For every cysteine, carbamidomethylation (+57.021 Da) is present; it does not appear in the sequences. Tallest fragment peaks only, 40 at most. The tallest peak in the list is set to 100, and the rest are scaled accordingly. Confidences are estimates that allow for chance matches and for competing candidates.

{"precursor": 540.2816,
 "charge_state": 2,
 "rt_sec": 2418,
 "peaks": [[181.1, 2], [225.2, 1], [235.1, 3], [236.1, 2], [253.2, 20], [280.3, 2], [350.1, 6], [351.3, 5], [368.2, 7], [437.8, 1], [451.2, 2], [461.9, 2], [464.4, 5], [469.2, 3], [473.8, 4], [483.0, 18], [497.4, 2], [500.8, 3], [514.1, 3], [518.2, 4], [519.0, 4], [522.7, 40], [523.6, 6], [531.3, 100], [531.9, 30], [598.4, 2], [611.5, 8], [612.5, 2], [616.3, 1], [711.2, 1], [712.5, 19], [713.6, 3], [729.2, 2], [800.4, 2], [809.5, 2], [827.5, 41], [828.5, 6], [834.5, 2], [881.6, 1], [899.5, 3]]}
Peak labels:
- y3 +AVR[+6.0201], 351.3
- y4 +L, 464.4
- y5 +F, 611.5
- y6 +T, 712.5
- y7 +D, 827.5
- y8(2+) +H, 483.0
- b2 +DH, 253.2
- b3 +D, 368.2
- b4 +T, 469.2
- b5 +F, 616.3
- b6 +L, 729.2
- b7 +A, 800.4
- b8 +V, 899.5
- y7-18, 809.5
- y8-18(2+), 473.8
- b2-18, 235.1
- b3-18, 350.1
- b4-18, 451.2
- a2, 225.2
- precursor-18(2+), 531.3
- y5 iso1, 612.5
- y6 iso1, 713.6
- y7 iso1, 828.5
Peptide: DHDTFLAVR[+6.0201] 99%
Modifications: a heavy SILAC label on R9; Theoretical neutral mass: 1078.5503 Da; Bond coverage: 8 of 8; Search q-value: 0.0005; Taxon: Mus musculus; Order not shown by the fragments: none

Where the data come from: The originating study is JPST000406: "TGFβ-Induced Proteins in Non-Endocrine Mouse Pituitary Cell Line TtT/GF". Origin (species): Mus musculus. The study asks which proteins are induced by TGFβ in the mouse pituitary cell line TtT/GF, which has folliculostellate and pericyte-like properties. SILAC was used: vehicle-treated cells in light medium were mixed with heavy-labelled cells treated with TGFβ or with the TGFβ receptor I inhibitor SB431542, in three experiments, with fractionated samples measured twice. The sample: strain: TtT/GF; material: cultured cells; silac mix: vehicle (light) and TGFβ (heavy); fraction: fraction 7. Digestion of the proteins employed trypsin. Acquired on LTQ Orbitrap. Fragment masses are of low resolution, good to about 0.5 m/z.